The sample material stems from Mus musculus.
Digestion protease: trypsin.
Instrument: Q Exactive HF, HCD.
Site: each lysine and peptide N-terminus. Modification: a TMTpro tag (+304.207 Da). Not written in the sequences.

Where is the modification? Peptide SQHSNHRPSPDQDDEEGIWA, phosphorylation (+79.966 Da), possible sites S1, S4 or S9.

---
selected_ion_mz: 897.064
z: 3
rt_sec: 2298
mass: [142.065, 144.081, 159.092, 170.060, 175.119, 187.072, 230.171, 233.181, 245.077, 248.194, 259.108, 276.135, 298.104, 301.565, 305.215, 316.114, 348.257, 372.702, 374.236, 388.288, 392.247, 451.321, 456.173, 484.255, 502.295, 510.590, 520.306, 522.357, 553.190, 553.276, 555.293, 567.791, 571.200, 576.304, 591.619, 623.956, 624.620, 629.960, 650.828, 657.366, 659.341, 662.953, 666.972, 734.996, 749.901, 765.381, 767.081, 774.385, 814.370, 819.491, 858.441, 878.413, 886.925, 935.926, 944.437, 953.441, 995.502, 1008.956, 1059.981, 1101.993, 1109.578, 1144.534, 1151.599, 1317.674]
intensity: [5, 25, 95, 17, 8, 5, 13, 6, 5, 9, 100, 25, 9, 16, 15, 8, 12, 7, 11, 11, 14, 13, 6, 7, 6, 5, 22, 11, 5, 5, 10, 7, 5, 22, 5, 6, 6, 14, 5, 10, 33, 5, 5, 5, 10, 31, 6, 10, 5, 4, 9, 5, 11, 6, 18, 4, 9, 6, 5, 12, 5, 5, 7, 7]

ion(s): b7++ at 576.304, b5 at 858.441 and b6 at 995.502 | fits: S9 | does not fit: S4. It is S9, and not S1, that fits b1 at 392.247, b2 at 520.306 and b7++ at 576.304. The modification is on S9: SQHSNHRPS(+79.97)PDQDDEEGIWA.

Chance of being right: 0.99
Marked peaks:
276.135,y2
392.247,b1
520.306,b2
657.366,b3
372.702,b4++
858.441,b5
995.502,b6
1151.599,b7
576.304,b7++
814.370,b11++
502.295,b2-H2O
567.791,b7-NH3++
1317.674,b9-H3PO4
659.341,b9-H3PO4++
765.381,b11-H3PO4++
886.925,b13-H3PO4++
944.437,b14-H3PO4++
1008.956,b15-H3PO4++
1101.993,b17-H3PO4++
187.072,EG internal
245.077,DE internal
298.104,EEG-H2O internal
316.114,EEG internal
456.173,PDQD internal
571.200,PDQDD internal
159.092,imm. W
305.215,tag ion